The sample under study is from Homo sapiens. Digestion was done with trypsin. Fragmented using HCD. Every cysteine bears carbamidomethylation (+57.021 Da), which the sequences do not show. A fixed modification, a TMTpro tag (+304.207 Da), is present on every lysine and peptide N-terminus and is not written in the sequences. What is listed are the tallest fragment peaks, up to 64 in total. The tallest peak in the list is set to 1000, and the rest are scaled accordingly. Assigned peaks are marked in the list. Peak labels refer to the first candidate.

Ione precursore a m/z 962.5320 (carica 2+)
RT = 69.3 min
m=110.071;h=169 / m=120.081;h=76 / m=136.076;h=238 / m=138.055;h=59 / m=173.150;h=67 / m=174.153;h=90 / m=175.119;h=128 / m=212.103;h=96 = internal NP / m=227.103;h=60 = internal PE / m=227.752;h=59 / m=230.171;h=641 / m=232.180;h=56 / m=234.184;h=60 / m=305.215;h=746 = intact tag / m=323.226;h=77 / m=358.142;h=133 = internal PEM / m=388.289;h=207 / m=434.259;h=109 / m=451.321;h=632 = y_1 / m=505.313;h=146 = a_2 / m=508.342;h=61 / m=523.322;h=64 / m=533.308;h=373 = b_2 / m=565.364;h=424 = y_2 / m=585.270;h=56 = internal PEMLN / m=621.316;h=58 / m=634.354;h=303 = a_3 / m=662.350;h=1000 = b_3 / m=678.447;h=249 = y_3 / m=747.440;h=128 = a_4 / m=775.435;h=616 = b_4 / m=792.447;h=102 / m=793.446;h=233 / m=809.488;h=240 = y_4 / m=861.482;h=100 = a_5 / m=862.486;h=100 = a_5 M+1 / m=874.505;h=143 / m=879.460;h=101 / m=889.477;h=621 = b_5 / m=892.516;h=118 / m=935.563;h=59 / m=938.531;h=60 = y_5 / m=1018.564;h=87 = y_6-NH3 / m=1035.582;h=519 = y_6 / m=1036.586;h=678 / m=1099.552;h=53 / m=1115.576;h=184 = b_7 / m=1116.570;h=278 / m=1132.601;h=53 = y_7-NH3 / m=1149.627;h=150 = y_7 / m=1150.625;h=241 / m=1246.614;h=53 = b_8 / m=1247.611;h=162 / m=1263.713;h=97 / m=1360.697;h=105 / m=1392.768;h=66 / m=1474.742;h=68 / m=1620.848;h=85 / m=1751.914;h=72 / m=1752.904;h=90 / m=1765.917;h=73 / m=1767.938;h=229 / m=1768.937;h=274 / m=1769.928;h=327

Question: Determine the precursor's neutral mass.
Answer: The value is 1923.049 Da, the product of (m/z − 1.00728) and 2.

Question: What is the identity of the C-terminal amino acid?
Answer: It is lysine (K).

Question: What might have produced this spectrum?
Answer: PMEINPEMLNK, very strong, 99%

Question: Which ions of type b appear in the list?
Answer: b2, b3, b4, b5, b7 and b8.

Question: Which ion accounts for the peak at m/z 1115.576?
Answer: The peak at m/z 1115.576 comes from b_7, that is, the first 7 residues (PMEINPE), charge 1+.

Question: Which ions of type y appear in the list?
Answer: y1, y2, y3, y4, y5, y6 and y7.